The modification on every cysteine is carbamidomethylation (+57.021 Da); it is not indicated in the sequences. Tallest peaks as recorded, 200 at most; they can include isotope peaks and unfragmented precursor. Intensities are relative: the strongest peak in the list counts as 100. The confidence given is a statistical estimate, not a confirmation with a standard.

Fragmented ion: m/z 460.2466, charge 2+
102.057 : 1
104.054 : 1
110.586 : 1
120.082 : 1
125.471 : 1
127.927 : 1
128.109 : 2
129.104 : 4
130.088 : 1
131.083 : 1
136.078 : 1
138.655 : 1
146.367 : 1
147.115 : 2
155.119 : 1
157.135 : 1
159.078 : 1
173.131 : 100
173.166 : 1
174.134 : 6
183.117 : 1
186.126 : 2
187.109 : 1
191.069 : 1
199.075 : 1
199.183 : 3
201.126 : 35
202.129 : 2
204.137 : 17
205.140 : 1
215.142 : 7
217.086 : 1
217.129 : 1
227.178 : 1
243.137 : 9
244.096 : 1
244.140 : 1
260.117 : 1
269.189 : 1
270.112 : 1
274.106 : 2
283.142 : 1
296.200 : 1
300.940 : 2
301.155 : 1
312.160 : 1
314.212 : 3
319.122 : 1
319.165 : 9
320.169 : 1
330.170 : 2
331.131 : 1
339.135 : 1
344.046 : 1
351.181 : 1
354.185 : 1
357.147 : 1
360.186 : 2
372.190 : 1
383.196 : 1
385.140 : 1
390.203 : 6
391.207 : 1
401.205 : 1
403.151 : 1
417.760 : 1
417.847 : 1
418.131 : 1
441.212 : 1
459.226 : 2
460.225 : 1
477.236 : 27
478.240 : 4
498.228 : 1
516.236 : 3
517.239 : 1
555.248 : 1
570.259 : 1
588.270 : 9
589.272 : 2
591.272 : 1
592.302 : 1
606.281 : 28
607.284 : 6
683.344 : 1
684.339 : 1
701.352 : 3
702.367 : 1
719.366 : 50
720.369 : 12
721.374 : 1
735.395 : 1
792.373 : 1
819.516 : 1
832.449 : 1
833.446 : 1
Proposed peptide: SLLESAN(deam)GK (prob. 0.99)
Modifications: deamidation on N7
Calculated mass: 918.4658 Da
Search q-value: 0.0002
Protein match: Phosphoglycerate kinase (pgk, A0A5F0N648)
Location: 253-261
Organism: Carnobacterium divergens
Observed mass: 918.479 Da
Stretches of unproven order: none
Identified fragments:
- immonium E, 102.057
- y1-H2O, 129.104
- y1-NH3, 130.088
- internal SA-CO, 131.083
- y1, 147.115
- internal SA, 159.078
- a2, 173.131
- a2 isotope, 174.134
- b2-H2O, 183.117
- y2-H2O, 186.126
- y2-NH3, 187.109
- internal ES-H2O, 199.075
- internal LL-CO, 199.183
- b2, 201.126
- b2 isotope, 202.129
- y2, 204.137
- y2 isotope, 205.140
- internal LE-CO, 215.142
- internal ES, 217.086
- internal LL, 227.178
- internal LE, 243.137
- internal AN(deam)G, 244.096
- internal LE isotope, 244.140
- internal SAN(deam), 274.106
- b3-H2O, 296.200
- y3-H2O, 301.155
- internal LES-H2O, 312.160
- b3, 314.212
- y3, 319.165
- y3 isotope, 320.169
- internal LES, 330.170
- internal SAN(deam)G, 331.131
- y7-H2O++, 351.181
- y7++, 360.186
- y4-H2O, 372.190
- y4, 390.203
- y4 isotope, 391.207
- internal LESA, 401.205
- internal ESAN(deam), 403.151
- y5, 477.236
- y5 isotope, 478.240
- y6-H2O, 588.270
- y6-H2O isotope, 589.272
- y6, 606.281
- y6 isotope, 607.284
- y7-H2O, 701.352
- y7, 719.366
- y7 isotope, 720.369
- y7 2nd isotope, 721.374
- y8, 832.449
- y8 isotope, 833.446

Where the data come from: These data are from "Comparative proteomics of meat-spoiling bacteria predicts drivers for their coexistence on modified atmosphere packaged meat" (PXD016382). Sample conditions: material: bacterial cells; medium: meat simulation medium; time: exponential growth phase. The protease here was trypsin. Instrument: Q Exactive HF-X (fragmentation by HCD).